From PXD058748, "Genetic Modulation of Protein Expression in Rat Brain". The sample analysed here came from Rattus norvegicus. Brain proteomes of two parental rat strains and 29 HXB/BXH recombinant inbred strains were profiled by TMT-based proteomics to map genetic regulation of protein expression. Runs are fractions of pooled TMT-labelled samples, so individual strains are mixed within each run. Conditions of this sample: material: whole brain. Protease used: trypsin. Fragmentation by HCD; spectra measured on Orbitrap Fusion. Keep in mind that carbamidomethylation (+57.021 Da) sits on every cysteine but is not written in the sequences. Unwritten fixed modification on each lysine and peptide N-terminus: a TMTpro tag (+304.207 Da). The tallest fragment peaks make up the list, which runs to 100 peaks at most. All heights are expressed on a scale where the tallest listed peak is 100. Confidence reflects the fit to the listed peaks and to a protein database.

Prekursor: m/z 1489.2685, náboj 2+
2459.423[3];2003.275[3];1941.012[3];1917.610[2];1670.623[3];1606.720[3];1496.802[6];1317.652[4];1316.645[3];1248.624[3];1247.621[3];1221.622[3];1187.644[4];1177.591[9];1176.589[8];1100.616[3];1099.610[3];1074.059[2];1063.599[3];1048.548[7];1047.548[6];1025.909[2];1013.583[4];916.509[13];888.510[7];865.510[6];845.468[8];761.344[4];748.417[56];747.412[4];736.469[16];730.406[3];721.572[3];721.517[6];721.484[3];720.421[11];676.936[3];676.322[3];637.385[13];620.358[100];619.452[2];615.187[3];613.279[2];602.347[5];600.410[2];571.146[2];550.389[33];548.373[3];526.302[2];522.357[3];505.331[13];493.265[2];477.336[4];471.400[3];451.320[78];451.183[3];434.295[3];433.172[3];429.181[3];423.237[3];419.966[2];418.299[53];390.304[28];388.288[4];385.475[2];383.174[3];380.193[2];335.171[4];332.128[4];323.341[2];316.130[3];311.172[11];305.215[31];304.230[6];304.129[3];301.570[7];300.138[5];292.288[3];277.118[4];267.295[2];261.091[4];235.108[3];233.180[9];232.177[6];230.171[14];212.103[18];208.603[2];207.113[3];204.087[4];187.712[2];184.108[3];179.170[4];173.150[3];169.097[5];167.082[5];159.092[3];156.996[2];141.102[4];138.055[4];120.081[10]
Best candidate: LSDQPAMEASFPNVSSFEWVK
Confidence in the match: firm
Modifications: only the fixed ones
Chemical formula: C123[13C]14H207N27[15N]4O40S
Monoisotopic mass: 2976.5188 Da
Explained intensity: 75%
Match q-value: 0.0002
Species: Rattus norvegicus
Precursor neutral mass: 2976.522 Da
Interpreted peaks: imm(F) at 120.08, internal PA-CO at 141.10, imm(W) at 159.09, internal PA at 169.10, internal PN-CO at 184.11, internal SF-CO at 207.11, internal PN at 212.10, internal SF at 235.11, internal ME at 261.09, internal FE at 277.12, internal PAM at 300.14, intact tag at 305.22, internal PNV at 311.17, internal EW at 316.13, internal AME at 332.13, a(1) at 390.30, b(1) at 418.30, internal PAME at 429.18, y(1)-NH3 at 434.30, internal SSFE at 451.18, y(1) at 451.32, a(2) at 477.34, b(2) at 505.33, y(2) at 550.39, b(3)-H2O at 602.35, b(3) at 620.36, a(4) at 720.42, b(4)-H2O at 730.41, y(3) at 736.47, b(4) at 748.42, b(5) at 845.47, y(4) at 865.51, a(6) at 888.51, b(6) at 916.51, b(7) at 1047.55, b(7) M+1 at 1048.55, y(6) at 1099.61, y(6) M+1 at 1100.62, b(8) at 1176.59, b(8) M+1 at 1177.59, b(9) at 1247.62, b(9) M+1 at 1248.62, b(10)-H2O at 1316.65, b(10)-H2O M+1 at 1317.65, y(10) at 1496.80